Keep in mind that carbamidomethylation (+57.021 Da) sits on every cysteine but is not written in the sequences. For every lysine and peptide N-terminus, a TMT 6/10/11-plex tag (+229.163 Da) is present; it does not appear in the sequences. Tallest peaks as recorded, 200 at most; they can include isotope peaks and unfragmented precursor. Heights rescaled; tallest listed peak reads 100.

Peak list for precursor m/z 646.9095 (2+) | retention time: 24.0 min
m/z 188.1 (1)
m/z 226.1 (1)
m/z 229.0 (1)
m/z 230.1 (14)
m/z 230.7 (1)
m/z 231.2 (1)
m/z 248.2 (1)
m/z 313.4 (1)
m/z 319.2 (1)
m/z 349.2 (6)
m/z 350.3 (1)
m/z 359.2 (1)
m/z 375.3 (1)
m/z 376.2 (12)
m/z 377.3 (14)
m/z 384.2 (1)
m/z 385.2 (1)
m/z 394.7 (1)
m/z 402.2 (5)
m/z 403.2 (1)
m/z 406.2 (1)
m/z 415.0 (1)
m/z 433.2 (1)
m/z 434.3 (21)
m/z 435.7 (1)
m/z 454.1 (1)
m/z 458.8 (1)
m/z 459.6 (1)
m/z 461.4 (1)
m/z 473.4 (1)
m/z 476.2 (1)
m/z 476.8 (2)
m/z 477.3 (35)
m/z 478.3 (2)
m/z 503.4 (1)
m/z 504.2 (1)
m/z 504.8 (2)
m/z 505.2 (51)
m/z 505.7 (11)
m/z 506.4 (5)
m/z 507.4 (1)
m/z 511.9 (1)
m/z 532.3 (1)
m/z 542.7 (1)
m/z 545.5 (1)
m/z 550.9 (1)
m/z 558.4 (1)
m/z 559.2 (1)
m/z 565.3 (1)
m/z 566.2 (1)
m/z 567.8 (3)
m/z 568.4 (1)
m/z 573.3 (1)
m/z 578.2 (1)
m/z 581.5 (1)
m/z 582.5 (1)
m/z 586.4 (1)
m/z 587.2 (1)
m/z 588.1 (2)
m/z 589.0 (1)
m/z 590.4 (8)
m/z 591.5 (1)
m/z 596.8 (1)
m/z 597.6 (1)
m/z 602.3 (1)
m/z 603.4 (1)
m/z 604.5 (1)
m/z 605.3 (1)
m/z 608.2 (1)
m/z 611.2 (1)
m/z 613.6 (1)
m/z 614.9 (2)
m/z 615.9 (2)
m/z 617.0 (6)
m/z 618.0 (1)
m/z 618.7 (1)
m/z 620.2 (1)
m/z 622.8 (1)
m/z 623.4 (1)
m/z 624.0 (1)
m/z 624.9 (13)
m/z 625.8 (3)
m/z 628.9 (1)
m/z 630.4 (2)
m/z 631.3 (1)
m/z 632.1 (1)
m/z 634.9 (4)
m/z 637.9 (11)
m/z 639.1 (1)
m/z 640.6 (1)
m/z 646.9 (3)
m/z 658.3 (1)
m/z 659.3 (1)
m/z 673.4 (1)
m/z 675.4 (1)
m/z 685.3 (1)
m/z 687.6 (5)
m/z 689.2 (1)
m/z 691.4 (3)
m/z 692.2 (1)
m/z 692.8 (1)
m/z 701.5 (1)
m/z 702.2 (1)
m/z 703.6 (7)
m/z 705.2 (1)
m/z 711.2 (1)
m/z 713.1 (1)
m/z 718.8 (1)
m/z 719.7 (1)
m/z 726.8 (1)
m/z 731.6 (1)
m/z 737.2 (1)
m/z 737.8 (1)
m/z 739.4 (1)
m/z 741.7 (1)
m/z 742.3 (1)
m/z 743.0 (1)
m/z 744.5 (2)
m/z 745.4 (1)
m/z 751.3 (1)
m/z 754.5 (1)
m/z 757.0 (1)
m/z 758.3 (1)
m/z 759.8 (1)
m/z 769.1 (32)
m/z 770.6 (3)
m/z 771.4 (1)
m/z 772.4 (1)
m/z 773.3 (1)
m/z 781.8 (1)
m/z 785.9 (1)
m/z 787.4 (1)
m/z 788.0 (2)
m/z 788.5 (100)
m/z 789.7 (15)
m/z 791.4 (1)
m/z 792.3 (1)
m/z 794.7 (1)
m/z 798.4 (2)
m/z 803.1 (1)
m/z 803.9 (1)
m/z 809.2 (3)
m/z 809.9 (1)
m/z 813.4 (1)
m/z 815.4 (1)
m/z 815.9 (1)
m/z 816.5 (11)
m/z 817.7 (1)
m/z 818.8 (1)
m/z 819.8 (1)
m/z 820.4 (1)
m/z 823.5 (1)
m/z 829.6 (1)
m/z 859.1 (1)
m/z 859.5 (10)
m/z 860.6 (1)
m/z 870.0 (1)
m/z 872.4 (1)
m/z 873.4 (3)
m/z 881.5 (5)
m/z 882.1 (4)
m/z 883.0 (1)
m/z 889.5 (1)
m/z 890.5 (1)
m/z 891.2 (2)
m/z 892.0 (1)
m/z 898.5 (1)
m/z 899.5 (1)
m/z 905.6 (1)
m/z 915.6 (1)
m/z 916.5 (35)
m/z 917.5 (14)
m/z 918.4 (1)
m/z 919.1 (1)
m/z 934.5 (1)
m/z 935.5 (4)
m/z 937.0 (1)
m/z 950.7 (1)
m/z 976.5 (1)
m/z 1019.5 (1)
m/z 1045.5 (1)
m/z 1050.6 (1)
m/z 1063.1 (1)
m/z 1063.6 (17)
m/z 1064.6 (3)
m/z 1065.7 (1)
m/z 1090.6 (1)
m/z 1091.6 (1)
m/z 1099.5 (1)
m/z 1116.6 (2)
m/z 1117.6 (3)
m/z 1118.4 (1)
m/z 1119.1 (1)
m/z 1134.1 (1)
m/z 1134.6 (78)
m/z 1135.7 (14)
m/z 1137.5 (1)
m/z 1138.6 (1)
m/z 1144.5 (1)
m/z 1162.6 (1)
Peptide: FGAPTITK
Confidence in the match: 0.99
Also possible: nothing close
Calculated monoisotopic mass: 1291.7906 Da | Precursor mass error: +10.7 ppm | Intensity explained: 49% | Bond coverage: 7 of 7 | From protein: Chaperonin GroEL (groEL, P0A6F7) | Location: 44-51
Labelled peaks: 376.2 is y1 | 590.4 is y3 | 691.4 is y4 | 788.5 is y5 | 859.5 is y6 | 916.5 is y7 | 377.3 is b1 | 434.3 is b2 | 505.2 is b3 | 703.6 is b5 | 816.5 is b6 | 770.6 is y5-H2O | 798.4 is b6-H2O | 349.2 is a1 | 477.3 is y2 or a3 | 637.9 is precursor-H2O 2+ | 591.5 is y3 isotope | 789.7 is y5 isotope | 860.6 is y6 isotope

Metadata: Species: Escherichia coli. Sample details: strain: DH5-alpha; material: cell lysate digest; medium: LB broth. Digestion was done with trypsin. Precursors were fragmented using CID; instrument: Orbitrap Fusion. Fragment m/z values are accurate only to about 0.5.